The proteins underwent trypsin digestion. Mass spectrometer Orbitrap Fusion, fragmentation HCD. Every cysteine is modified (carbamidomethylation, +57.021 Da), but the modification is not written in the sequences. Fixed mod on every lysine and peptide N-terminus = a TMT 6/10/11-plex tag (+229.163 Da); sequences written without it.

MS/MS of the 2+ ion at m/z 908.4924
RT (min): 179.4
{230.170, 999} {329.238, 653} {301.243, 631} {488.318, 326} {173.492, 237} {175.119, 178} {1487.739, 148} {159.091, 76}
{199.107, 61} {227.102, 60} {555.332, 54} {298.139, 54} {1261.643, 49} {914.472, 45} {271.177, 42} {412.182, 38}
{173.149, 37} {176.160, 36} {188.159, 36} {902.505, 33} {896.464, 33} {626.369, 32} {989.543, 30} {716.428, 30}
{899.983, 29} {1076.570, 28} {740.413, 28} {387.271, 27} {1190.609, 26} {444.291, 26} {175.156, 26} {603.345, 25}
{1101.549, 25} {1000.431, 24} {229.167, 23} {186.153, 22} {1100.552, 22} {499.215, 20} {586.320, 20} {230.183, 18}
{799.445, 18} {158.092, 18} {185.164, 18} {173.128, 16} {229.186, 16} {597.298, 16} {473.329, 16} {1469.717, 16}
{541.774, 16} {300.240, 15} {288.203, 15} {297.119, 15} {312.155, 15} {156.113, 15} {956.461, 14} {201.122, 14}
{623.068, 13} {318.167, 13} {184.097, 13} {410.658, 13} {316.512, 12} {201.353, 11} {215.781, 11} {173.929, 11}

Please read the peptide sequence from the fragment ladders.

Precursor: m/z 908.4924; charge: 2+; neutral mass: 1814.970 Da.

y ions read from the C-terminal end; the starting point is water plus a proton (19.018):
y1 175.119: +156.101 = R
y2 288.203: +113.084 = L/I
y3 387.271: +99.068 = V
y4 488.318: +101.047 = T
y5 603.345: +115.027 = D
y6 716.428: +113.083 = L/I
y7 902.505: +186.077 = W
y8 989.543: +87.038 = S
y9 1076.570: +87.027 = S
y10 1190.609: +114.039 = N
y11 1261.643: +71.034 = A
y13 1487.739: +226.096 = a gap that may be E + P (this step gives no order)
From: last y ion; to: whole peptide (MH+); difference: 328.24 = V with the terminal +229.16

b-ion series, N-terminus onward, starting at 1.007 (a proton):
b1 329.238: +328.231 = V with the terminal +229.16
b3 555.332: +226.094 = a gap that may be E + P (this step gives no order)
b4 626.369: +71.037 = A
b5 740.413: +114.044 = N
b7 914.472: +174.059 = maybe S + S
b8 1100.552: +186.080 = W

Combined: V[gap 226.094]ANSSWLDTVLR. These steps give only the mass of each gap. Leu and Ile weigh the same, so both are written L.

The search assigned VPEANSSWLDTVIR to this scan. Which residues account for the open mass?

226.094: PE, 226.095 by calculation
Total: 1814.973 Da calculated, 1814.970 Da from the precursor.

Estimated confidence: high
Identified fragments: {"230.17": "tag ion", "329.24": "b1", "301.24": "a1", "488.32": "y4", "175.12": "y1", "1487.74": "y13", "159.09": "Imm-W", "199.11": "int(PE-CO)", "227.10": "int(PE)", "555.33": "b3", "298.14": "int(PEA)", "1261.64": "y11", "914.47": "b7", "271.18": "y2-NH3", "412.18": "int(PEAN)", "902.51": "y7", "896.46": "b7-H2O", "626.37": "b4", "989.54": "y8", "716.43": "y6", "899.98": "prec-NH3(2+)", "1076.57": "y9", "740.41": "b5", "387.27": "y3", "1190.61": "y10", "603.35": "y5", "1101.55": "b8 iso1", "1100.55": "b8", "499.22": "int(PEANS)", "586.32": "y5-NH3", "158.09": "y1-NH3", "173.13": "int(TV-CO)", "288.20": "y2", "201.12": "int(TV)"}